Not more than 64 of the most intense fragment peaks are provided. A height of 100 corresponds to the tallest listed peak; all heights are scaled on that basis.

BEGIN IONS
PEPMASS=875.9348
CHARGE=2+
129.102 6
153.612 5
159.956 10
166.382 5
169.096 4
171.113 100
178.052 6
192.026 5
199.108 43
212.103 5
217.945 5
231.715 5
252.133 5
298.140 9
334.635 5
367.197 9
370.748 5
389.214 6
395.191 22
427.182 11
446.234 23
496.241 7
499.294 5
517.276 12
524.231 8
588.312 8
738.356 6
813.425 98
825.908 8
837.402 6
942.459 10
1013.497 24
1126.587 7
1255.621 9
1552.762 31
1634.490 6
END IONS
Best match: TPPAEELAEPQAAGGGQK
Est. probability: 0.99
Mods: none; Elemental formula: C74H119N21O28; Calculated mass: 1749.8533 Da; Error: +1.0 ppm; Matched intensity: 84%; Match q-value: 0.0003; Organism: Homo sapiens; Order taken from the database: T1-P2, P3-A4, P10-Q11, G15-K18
Annotation: 389.21 (y(4)); 446.23 (y(5)); 517.28 (y(6)); 588.31 (y(7)); 813.43 (y(9)); 942.46 (y(10)); 1013.50 (y(11)); 1126.59 (y(12)); 1255.62 (y(13)); 1552.76 (y(16)); 199.11 (b(2)); 367.20 (b(4)); 496.24 (b(5)); 738.36 (b(7)); 129.10 (y(1)-H2O); 171.11 (a(2)); 169.10 (int(PA)); 298.14 (int(PAE)); 395.19 (int(PPAE)); 427.18 (int(PAEE)); 524.23 (int(PPAEE))

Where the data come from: Biological source: Homo sapiens. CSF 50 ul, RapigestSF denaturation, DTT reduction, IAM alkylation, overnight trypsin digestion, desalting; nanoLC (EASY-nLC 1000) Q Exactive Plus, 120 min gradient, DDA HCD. The sample: material: cerebrospinal fluid. Enzyme used for proteolysis: trypsin. Charge deconvolution was applied to those fragments whose charge was readable.